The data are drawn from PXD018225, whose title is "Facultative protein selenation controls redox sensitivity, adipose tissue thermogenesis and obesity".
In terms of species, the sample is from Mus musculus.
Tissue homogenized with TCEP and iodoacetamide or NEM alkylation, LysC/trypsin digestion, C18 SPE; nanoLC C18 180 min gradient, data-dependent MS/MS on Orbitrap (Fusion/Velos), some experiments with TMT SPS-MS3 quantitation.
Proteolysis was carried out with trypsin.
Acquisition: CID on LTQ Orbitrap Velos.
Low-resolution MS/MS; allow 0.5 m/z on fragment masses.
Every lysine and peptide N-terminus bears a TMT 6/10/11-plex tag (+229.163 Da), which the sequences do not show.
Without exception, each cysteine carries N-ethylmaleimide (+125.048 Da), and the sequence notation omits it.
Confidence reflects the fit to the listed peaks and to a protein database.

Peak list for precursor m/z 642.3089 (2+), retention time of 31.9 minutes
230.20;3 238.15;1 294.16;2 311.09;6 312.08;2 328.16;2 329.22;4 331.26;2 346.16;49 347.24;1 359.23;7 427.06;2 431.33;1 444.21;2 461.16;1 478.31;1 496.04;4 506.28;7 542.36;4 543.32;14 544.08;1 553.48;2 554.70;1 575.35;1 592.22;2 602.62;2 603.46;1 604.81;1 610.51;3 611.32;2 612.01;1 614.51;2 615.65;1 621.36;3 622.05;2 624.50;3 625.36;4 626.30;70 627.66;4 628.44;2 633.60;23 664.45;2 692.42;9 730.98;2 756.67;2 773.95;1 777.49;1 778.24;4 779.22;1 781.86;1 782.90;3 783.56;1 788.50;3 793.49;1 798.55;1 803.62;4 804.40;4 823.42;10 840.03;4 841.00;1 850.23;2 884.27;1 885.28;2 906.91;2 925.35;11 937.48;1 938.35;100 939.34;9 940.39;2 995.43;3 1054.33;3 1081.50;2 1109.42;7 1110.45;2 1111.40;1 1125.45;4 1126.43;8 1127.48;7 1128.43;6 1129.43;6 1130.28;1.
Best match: EFWMDGNR, probability 0.99
PTMs: only the fixed ones
Chemical formula: C54[13C]4H83N14[15N]O16S
Monoisotopic mass: 1282.5967 Da
Protein match: Erbin (Erbin, Q80TH2)
Position in protein: 211-218
Neutral mass: 1282.603 Da
Ions assigned:
b5+ 938.35
y3+ 346.16
p-H2O++ 633.60
y7+ 925.35
b4+ 823.42
b5+ isotope 939.34
b3+ 692.42
b2+ 506.28
b7+ 1109.42
b1+ 359.23
y6+ 778.24
y3-NH3+ 329.22
b6+ 995.43
y5+ 592.22
b7+ isotope 1110.45
y6+ isotope 779.22